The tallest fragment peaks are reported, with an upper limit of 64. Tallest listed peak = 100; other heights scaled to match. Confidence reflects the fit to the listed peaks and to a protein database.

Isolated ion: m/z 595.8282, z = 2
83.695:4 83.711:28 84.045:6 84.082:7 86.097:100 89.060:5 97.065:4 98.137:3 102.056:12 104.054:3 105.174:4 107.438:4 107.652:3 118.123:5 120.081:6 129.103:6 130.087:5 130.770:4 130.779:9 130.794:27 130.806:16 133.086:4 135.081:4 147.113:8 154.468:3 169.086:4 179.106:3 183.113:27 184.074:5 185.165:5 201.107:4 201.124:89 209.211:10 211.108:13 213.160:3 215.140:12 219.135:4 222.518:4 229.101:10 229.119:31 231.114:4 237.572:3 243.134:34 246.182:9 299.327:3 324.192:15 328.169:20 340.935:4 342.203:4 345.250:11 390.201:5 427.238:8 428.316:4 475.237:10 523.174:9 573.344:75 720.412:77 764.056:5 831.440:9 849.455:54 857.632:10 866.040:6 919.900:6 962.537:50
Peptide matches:
1. EVLEFPMVVK [0.99]
Mods: none
Error: +0.1 ppm
Intensity explained: 75%
Bond coverage: 7 of 9
Neutral mass: 1189.642 Da
Order taken from the database: E1-V2, P6-M7
Interpreted peaks: 86.097 (Imm-L/I); 201.124 (a2); 720.412 (y6); 573.344 (y5); 849.455 (y7); 962.537 (y8); 243.134 (internal-LE); 229.119 (b2); 328.169 (internal-PMV); 324.192 (b3-H2O); 211.108 (b2-H2O); 215.140 (internal-LE-CO); 102.056 (a1); 345.250 (y3); 229.101 (internal-PM); 475.237 (internal-FPMV); 246.182 (y2); 831.440 (y7-H2O); 427.238 (internal-PMVV); 147.113 (y1); 84.082 (Imm-K-NH3); 129.103 (y1-H2O); 120.081 (Imm-F); 84.045 (Imm-E-H2O); 130.087 (y1-NH3); 185.165 (internal-VL-CO); 390.201 (internal-LEF); 342.203 (b3); 201.107 (internal-PM-CO); 213.160 (internal-VL); 104.054 (Imm-M)

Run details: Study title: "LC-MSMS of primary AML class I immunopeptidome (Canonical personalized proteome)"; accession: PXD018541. The sample originates from Homo sapiens. Experimental condition: material: leukemic blasts; clinical group: acute myeloid leukemia; extract: MHC class I peptides. Take into account that no protease digestion was applied to these peptides. The instrument used was Q Exactive HF.